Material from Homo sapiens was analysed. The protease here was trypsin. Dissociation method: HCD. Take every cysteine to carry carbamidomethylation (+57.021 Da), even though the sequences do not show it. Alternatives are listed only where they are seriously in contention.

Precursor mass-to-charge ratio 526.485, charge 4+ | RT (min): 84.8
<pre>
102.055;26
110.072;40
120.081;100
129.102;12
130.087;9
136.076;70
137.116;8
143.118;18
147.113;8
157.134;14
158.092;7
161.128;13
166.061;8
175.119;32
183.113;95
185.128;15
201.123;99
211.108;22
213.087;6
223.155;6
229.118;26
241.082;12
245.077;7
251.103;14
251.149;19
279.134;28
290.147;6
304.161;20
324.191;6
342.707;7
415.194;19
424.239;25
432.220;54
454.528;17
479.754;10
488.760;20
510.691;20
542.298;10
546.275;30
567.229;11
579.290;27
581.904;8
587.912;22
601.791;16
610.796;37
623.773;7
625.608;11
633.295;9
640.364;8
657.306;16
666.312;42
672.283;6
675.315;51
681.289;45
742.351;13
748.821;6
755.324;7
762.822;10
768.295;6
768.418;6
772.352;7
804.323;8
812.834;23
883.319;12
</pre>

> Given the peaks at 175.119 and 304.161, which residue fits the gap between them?
Peak-to-peak difference 129.042; matches glutamate (E), residue mass 129.043.

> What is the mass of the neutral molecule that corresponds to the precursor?
That works out to 2101.911 Da: (m/z − 1.00728) × 4.

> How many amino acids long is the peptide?
Residues: 16.

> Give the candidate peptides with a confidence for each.
* DLLHN[+0.9840]EDRHDDYFQER	confident

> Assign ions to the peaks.
* 175.119 = y1
* 304.161 = y2
* 432.220 = y3
* 579.290 = y4
* 290.147 = y4++
* 742.351 = y5
* 755.324 = y11++
* 812.834 = y12++
* 587.912 = y13+++
* 625.608 = y14+++
* 229.118 = b2
* 623.773 = b10++
* 681.289 = b11++
* 454.528 = b11+++
* 762.822 = b12++
* 158.092 = y1-NH3
* 415.194 = y3-NH3
* 804.323 = y12-NH3++
* 211.108 = b2-H2O
* 324.191 = b3-H2O
* 672.283 = b11-H2O++
* 201.123 = a2
* 223.155 = int. LH-CO
* 245.077 = int. N[+0.9840]E
* 251.149 = int. LH
* 102.055 = imm E
* 110.072 = imm H
* 120.081 = imm F
* 136.076 = imm Y

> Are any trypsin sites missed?
Number missed: 1, directly after R8.

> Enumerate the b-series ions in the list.
b2, b10, b11 and b12.

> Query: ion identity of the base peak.
The peak at m/z 120.081 belongs to imm F, i.e. the immonium ion of phenylalanine.

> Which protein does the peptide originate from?
Cleavage and polyadenylation specificity factor subunit 7 (CPSF7, Q8N684), residues 440 to 455.